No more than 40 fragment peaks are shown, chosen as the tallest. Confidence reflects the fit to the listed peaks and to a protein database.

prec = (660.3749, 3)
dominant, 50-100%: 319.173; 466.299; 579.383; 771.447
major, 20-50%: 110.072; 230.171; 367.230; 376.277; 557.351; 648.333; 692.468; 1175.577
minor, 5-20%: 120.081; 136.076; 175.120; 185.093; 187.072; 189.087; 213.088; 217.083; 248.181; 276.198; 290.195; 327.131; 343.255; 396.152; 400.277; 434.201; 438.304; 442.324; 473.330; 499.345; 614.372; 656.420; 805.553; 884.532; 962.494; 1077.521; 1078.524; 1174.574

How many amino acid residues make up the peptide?
Its length is 16 residues.

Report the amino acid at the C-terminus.
The residue is arginine (R).

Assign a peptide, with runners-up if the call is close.
#1 [TMT6plex]-HVLILPN[Deamidated]NSITLDGSR 95%

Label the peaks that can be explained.
b3 579.38, b2 466.30, y3 319.17, b1 367.23, tag ion 230.17, b4 692.47, y6 648.33, immonium H 110.07, y11 13C 1175.58, int PN[Deamidated] 213.09, y11 1174.57, y1 175.12, b5 805.55, y9 962.49, b3++ 290.20, int PN[Deamidated]N 327.13, int PN[Deamidated]-CO 185.09, y10 13C 1078.52, y10 1077.52, y4 434.20, a2 438.30